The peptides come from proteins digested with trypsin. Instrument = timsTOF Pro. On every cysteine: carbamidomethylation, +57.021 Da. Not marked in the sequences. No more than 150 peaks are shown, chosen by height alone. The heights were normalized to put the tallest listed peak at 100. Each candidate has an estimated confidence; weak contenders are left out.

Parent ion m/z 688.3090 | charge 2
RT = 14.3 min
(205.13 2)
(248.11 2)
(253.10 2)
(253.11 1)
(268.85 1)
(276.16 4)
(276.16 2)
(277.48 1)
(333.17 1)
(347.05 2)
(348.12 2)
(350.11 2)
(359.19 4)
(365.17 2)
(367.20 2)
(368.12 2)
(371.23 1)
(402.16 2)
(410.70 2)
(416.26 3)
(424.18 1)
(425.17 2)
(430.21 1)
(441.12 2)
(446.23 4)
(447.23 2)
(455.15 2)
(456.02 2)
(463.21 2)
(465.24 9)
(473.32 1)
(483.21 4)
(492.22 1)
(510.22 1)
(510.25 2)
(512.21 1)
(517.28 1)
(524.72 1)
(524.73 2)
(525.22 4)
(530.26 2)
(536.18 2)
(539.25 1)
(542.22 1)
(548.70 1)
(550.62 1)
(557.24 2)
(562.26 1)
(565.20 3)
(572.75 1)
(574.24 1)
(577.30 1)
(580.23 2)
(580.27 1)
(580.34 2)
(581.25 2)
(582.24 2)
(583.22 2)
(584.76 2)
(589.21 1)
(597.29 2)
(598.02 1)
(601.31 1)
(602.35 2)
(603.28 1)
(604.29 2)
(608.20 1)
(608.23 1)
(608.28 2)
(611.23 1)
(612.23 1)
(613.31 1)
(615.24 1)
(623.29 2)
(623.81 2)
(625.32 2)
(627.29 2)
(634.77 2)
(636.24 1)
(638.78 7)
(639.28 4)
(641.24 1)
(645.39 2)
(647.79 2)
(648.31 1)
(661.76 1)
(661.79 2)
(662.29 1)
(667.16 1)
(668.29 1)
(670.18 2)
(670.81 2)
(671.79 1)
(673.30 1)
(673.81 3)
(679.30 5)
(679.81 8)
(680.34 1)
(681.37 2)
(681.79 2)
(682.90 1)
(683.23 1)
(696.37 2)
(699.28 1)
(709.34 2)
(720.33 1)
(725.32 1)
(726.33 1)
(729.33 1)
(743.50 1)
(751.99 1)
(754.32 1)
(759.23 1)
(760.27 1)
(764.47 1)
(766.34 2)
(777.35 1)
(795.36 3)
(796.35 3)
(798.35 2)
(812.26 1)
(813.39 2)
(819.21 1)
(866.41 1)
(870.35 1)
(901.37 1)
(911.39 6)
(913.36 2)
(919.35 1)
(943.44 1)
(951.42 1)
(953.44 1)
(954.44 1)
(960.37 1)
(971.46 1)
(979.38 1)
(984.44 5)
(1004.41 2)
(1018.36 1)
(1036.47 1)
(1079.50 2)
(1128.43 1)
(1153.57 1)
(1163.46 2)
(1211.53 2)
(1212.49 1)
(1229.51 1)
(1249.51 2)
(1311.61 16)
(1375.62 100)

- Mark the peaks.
  1375.62: parent, 465.24: b4, 679.81: parent-NH3++, 638.78: y11++, 911.39: y8, 984.44: y9-CH4SO, 679.30: parent-H2O++, 276.16: y2, 359.19: y3-CH4SO, 796.35: y7, 795.36: b7, 581.25: y5, 604.29: y6-CH4SO, 582.24: y10++, 1163.46: y10, 542.22: b10-NH3++, 866.41: b8, 1036.47: b10-CH4SO, 580.27: b5, 510.22: y4, 524.72: y9++, 777.35: b7-H2O, 562.26: b5-H2O, 668.29: y6, 1229.51: b11, 1212.49: b11-NH3, 492.22: y4-H2O, 954.44: b9 13C, 953.44: b9

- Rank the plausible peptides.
  VIDHDQSASM[+15.9949]EK, 99%

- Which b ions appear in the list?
  b4, b5, b7, b8, b9 and b11.

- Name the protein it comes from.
  Sulfate adenylyltransferase subunit 2 (cysD, Q9A881), residues 293 to 304.